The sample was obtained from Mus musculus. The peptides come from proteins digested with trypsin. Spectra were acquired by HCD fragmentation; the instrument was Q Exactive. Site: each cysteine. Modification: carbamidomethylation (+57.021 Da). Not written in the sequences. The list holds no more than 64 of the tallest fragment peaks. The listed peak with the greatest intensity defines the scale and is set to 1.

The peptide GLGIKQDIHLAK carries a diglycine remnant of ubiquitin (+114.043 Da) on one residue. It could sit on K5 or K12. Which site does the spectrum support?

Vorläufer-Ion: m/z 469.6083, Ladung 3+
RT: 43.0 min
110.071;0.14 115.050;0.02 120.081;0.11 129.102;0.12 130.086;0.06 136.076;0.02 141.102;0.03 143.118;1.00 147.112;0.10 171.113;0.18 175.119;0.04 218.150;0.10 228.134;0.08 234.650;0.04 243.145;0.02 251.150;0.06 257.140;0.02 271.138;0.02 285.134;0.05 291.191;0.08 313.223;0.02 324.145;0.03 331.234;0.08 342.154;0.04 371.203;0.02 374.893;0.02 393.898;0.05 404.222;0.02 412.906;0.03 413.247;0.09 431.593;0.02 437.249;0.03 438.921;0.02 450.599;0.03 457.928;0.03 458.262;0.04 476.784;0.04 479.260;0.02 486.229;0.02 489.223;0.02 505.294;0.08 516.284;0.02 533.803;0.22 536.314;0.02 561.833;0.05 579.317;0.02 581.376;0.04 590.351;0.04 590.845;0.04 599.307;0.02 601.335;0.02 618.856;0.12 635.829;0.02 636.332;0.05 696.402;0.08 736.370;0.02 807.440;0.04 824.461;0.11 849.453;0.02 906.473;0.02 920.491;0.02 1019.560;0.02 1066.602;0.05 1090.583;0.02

Result: site K5, GLGIK(+114.04)QDIHLAK. The observation of y1 at 147.112, y2 at 218.150 and y7 at 824.461 is consistent with K5 and inconsistent with K12.

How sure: almost certain, 99%
Fragment annotation:
147.112  y1
218.150  y2
331.234  y3
234.650  y4++
581.376  y5
291.191  y5++
696.402  y6
824.461  y7
1066.602  y8
533.803  y8++
393.898  y9+++
618.856  y10++
412.906  y10+++
450.599  y11+++
171.113  b2
228.134  b3
129.102  y1-H2O
130.086  y1-NH3
313.223  y3-H2O
807.440  y7-NH3
404.222  y7-NH3++
143.118  a2
251.150  IH internal
371.203  K(+114.04)Q internal
413.247  GIK(+114.04) internal
479.260  DIHL internal
486.229  K(+114.04)QD internal
110.071  Imm-H